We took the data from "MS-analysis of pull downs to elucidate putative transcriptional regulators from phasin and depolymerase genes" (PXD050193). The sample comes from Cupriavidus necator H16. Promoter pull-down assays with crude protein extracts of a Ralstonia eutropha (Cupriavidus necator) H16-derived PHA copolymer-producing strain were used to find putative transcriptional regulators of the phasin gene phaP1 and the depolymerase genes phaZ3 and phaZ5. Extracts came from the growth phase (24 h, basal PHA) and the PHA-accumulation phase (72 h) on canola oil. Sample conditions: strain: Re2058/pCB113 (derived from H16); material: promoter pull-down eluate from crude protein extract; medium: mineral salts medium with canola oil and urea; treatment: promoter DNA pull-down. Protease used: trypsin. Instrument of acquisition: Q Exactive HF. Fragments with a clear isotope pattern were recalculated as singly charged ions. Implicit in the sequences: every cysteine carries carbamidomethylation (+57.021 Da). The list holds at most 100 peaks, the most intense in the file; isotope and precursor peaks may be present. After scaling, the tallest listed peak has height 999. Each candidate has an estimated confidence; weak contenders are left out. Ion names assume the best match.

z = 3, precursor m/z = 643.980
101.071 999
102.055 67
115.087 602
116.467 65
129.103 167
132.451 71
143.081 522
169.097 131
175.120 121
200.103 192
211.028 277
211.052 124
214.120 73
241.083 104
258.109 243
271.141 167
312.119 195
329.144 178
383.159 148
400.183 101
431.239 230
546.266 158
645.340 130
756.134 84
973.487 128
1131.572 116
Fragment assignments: 175.120 y(1), 431.239 y(4), 546.266 y(5), 1131.572 y(11), 143.081 b(2), 271.141 b(3), 400.183 b(4), 383.159 b(4)-NH3, 115.087 a(2), 200.103 int AQ, 214.120 int AAA, 258.109 int QE, 329.144 int AQE, 101.071 immonium Q, 102.055 immonium E
Top candidate: AAQEAAAADASAEKVDAANR (probable, 90%)
Monoisotopic mass: 1928.9188 Da | Share of listed intensity explained: 73% | Bond coverage: 7 of 19 | From protein: Potassium binding protein Kbp (lysM, Q0KCT9) | Protein positions: 22-41 | Protein's organism: Cupriavidus necator | Observed mass: 1928.918 Da | Order taken from the database: A5-D9, A10-V15, A17-N19